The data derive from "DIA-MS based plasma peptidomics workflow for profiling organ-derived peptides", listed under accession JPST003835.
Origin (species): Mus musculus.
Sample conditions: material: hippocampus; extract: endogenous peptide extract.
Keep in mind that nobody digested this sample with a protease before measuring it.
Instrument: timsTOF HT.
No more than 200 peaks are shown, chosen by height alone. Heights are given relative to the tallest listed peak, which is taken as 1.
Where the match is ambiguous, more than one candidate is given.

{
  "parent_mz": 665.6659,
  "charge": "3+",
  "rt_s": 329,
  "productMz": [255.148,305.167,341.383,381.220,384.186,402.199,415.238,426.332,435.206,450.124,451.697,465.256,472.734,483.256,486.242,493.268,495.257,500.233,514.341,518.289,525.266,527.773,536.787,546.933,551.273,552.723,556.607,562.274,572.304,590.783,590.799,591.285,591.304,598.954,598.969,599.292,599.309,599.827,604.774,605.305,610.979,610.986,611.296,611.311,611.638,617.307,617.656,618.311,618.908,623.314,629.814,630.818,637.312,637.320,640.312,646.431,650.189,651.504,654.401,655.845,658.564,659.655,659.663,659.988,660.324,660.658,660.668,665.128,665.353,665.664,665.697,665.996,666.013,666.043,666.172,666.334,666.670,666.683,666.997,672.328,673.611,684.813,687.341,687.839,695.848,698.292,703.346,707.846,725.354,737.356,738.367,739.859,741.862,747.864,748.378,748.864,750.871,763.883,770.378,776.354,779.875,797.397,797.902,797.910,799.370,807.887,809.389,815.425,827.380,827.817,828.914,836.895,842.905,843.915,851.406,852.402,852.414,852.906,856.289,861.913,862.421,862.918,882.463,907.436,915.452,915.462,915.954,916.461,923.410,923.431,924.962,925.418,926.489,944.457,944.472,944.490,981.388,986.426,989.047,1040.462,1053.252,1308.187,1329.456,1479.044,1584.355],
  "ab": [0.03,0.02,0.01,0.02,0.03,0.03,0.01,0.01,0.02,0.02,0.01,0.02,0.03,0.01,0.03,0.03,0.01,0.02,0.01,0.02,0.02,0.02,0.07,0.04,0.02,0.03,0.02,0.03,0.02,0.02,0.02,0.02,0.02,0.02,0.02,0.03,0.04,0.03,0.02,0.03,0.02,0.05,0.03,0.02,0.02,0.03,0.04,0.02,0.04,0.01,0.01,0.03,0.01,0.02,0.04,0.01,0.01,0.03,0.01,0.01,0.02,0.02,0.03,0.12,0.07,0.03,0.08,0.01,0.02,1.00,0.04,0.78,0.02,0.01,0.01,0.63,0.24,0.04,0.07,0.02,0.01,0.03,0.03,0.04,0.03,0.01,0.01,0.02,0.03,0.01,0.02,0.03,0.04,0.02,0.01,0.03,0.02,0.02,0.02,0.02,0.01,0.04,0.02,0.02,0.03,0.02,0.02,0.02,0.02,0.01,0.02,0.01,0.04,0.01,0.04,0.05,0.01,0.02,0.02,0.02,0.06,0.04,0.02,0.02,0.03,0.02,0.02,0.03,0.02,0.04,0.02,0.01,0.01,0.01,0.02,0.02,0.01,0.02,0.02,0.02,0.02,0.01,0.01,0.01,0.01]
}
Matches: {"SGKEVKGEEKGENQNSKF": "99%"}
Calculated monoisotopic mass: 1993.9705 Da | Precursor mass error: +2.7 ppm | Explained intensity: 46% | Bond coverage: 12 of 17 | Protein match: Secretogranin-1 (Chgb, P16014) | Precursor neutral mass: 1993.976 Da | Order taken from the database: S1-K3, K6-E8, G11-E12
Matched peaks: 381.220 is y3; 495.257 is y4; 623.314 is y5; 737.356 is y6; 923.431 is y8; 590.783 is y10²⁺; 747.864 is y13²⁺; 797.397 is y14²⁺; 861.913 is y15²⁺; 402.199 is b4; 815.425 is b8; 944.472 is b9; 472.734 is b9²⁺; 536.787 is b10²⁺; 629.814 is b12²⁺; 750.871 is b14²⁺; 807.887 is b15²⁺; 851.406 is b16²⁺; 915.452 is b17²⁺; 605.305 is y5-H2O; 255.148 is b3-H2O; 384.186 is b4-H2O; 483.256 is b5-H2O; 527.773 is b10-H2O²⁺; 741.862 is b14-H2O²⁺; 799.370 is b15-NH3²⁺; 842.905 is b16-NH3²⁺; 659.663 is p-H2O³⁺; 659.988 is p-NH3³⁺; 665.664 is p³⁺; 591.285 is y10²⁺+i; 660.324 is p-NH3³⁺+i; 660.658 is p-NH3³⁺+2i; 665.996 is p³⁺+i; 797.902 is y14²⁺+i; 915.954 is b17²⁺+i; 916.461 is b17²⁺+2i